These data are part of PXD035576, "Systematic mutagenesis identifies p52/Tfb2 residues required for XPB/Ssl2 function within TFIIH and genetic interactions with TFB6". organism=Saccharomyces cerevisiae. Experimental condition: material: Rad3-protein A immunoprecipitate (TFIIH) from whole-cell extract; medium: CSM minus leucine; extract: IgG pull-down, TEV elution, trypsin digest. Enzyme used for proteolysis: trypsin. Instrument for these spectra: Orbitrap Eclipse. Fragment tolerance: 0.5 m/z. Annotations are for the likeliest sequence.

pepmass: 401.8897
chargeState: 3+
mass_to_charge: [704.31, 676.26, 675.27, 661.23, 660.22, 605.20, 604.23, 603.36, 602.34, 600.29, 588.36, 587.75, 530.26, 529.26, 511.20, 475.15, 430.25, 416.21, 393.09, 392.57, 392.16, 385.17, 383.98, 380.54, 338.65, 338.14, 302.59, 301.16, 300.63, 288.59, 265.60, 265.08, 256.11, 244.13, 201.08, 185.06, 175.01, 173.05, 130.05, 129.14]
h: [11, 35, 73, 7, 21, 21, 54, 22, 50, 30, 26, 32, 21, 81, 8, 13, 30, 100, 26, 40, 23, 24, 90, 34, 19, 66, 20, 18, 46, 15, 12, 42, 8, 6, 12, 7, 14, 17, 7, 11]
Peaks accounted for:
  129.14 y1-H2O
  173.05 y3^2+
  244.13 y2
  256.11 y5-H2O^2+
  265.08 y5^2+
  300.63 y6^2+
  302.59 b5^2+
  338.14 b6^2+
  416.21 y4
  430.25 b8^2+
  529.26 y5 or b10^2+
  600.29 y6
  604.23 b5
  605.20 b5 isotope
  675.27 b6
  676.26 b6 isotope
ID: KMSWAAIATPK (secure)
Mass error: -0.7 ppm
From protein: RNA polymerase II degradation factor 1 (DEF1, P35732)
Protein positions: 241-251
Species: Saccharomyces cerevisiae
Order not fixed by the main ion series: K1-A5, P10-K11